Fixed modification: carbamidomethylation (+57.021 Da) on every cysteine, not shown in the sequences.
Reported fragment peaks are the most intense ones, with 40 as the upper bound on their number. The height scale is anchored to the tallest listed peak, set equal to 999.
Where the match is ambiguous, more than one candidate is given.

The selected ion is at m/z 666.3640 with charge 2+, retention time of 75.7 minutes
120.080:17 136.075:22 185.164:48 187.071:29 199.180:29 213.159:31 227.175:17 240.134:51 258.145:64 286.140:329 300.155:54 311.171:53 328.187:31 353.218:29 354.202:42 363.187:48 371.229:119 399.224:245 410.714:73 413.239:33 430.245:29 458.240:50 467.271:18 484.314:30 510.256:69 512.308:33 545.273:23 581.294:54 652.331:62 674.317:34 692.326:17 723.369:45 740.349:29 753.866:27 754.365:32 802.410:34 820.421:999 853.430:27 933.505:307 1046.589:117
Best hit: ADVILPAAAFSEK (confidence 99%)
Mods: none
Bond coverage: 9 of 12
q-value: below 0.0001
From protein: NADH dehydrogenase [ubiquinone] iron-sulfur protein 1, mitochondrial (KIW84_053522, A0A9D4WSZ6)
Residues: 616-628
Protein's organism: Pisum sativum
What each peak is:
- 120.08: immonium F
- 185.16: int. VI-CO
- 187.07: b2
- 199.18: int. IL-CO
- 213.16: int. VI
- 227.18: int. IL
- 240.13: int. PAA
- 258.15: a3
- 286.14: b3
- 311.17: int. PAAA
- 328.19: int. DVI
- 353.22: int. LPAA
- 363.19: y3
- 371.23: a4
- 399.22: b4
- 410.71: y8^2+
- 458.24: int. PAAAF
- 484.31: a5
- 510.26: y4
- 512.31: b5
- 545.27: int. PAAAFS
- 581.29: y5
- 652.33: y6
- 723.37: y7
- 802.41: y8-H2O
- 820.42: y8
- 933.51: y9
- 1046.59: y10

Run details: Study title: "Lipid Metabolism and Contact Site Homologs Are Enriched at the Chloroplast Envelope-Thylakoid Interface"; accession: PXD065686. The sample derives from Lathyrus oleraceus. Sample conditions: material: chloroplast membrane fraction; extract: sucrose gradient membrane fraction, in-gel tryptic digest. Proteolysis was carried out with trypsin. Recorded on Orbitrap Eclipse.